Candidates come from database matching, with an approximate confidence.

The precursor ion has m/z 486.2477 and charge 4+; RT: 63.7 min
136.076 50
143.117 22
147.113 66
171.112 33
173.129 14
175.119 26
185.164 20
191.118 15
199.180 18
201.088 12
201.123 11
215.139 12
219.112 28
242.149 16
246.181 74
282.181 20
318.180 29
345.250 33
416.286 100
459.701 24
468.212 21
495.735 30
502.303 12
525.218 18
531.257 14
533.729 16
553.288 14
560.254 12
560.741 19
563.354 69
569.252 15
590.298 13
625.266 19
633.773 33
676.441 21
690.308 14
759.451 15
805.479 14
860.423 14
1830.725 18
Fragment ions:
| m/z | ion |
|---|---|
| 136.08 | imm(Y) |
| 143.12 | internal AV-CO |
| 147.11 | y1 |
| 171.11 | internal AV |
| 173.13 | y3 2+ |
| 191.12 | internal FA-CO |
| 201.09 | internal AE |
| 219.11 | internal FA |
| 246.18 | y2 |
| 282.18 | y5 2+ |
| 318.18 | internal FAV |
| 345.25 | y3 |
| 416.29 | y4 |
| 459.70 | b7-NH3 2+ |
| 468.21 | b7 2+ |
| 525.22 | b8-NH3 2+ |
| 533.73 | b8 2+ |
| 560.25 | b9-H2O 2+ |
| 560.74 | b9-NH3 2+ |
| 563.35 | y5 |
| 569.25 | b9 2+ |
| 625.27 | b10-NH3 2+ |
| 633.77 | b10 2+ |
| 676.44 | y6 |
| 690.31 | b11 2+ |
| 805.48 | y7 |
Possible peptides:
* EREKYDNMAELFAVVK, probability 0.99
Modifications: none | Explained intensity: 77% | Bonds covered: 9 of 15 | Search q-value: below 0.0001 | Species: Homo sapiens

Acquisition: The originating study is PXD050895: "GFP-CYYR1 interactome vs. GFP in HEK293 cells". Organism of origin: Homo sapiens. The sample: strain: HEK293; material: cell lysate; extract: GFP-Trap affinity pull-down. The proteins underwent trypsin digestion. The instrument was Q Exactive HF-X, and the fragmentation method was HCD.